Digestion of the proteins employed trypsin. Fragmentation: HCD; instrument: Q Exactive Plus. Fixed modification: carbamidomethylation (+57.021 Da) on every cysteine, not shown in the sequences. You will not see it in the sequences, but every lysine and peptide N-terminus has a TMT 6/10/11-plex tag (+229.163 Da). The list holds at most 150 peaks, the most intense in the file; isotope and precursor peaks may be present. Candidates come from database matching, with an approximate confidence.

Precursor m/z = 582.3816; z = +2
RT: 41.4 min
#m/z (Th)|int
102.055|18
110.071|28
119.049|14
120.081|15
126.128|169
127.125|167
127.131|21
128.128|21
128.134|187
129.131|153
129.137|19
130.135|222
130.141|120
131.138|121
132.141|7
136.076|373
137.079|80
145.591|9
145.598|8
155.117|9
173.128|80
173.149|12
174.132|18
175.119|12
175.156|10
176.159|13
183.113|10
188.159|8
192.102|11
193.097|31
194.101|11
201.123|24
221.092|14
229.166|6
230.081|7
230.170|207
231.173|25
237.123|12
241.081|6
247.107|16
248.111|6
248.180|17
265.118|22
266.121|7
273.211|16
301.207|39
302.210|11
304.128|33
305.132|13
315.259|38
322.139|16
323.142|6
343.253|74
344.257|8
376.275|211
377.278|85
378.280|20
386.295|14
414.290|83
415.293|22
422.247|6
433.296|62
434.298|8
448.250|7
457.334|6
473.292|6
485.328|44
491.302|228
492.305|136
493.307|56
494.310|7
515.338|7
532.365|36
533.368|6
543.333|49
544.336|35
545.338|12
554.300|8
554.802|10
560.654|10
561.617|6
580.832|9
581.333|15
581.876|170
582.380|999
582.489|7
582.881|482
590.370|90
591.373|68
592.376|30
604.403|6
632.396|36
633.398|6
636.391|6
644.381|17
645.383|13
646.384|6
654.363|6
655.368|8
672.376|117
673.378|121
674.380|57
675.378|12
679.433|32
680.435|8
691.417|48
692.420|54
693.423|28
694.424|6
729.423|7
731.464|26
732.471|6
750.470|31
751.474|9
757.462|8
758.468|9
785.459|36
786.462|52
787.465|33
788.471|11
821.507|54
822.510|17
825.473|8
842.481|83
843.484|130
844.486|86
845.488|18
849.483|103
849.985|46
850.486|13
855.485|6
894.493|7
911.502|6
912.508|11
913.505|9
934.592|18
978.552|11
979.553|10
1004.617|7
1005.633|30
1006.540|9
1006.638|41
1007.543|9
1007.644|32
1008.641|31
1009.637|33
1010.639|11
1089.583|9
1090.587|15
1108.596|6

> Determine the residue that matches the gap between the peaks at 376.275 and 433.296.
The gap comes to 57.021. The residue that fits is glycine (G), residue mass 57.021.

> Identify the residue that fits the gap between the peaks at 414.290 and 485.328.
Delta = 71.038; match: alanine (A) (residue mass 71.037).

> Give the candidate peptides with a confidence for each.
LAAFVGK
Certainty: 0.99

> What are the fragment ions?
582.38  p++
582.88  p++ 13C
130.14  reporter ion
376.28  y1
230.17  cleaved tag
128.13  reporter ion
126.13  reporter ion
127.13  reporter ion
129.13  reporter ion
131.14  reporter ion
130.14  reporter ion
377.28  y1 13C
414.29  b2
343.25  b1
433.30  y2
821.51  y6
485.33  b3
315.26  a1
532.37  y3
632.40  b4
679.43  y4
750.47  y5
731.46  b5
231.17  cleaved tag 13C
415.29  b2 13C
128.13  reporter ion
127.13  reporter ion
378.28  y1 13C2
129.14  reporter ion
822.51  y6 13C
120.08  imm. F
386.30  a2
751.47  y5 13C
344.26  b1 13C
680.44  y4 13C
434.30  y2 13C
132.14  reporter ion 13C
515.34  y3-NH3
732.47  b5 13C
457.33  a3
633.40  b4 13C
533.37  y3 13C
604.40  a4

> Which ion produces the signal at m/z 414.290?
Peak m/z 414.290 -> b2: the first 2 residues (LA), charge 1+.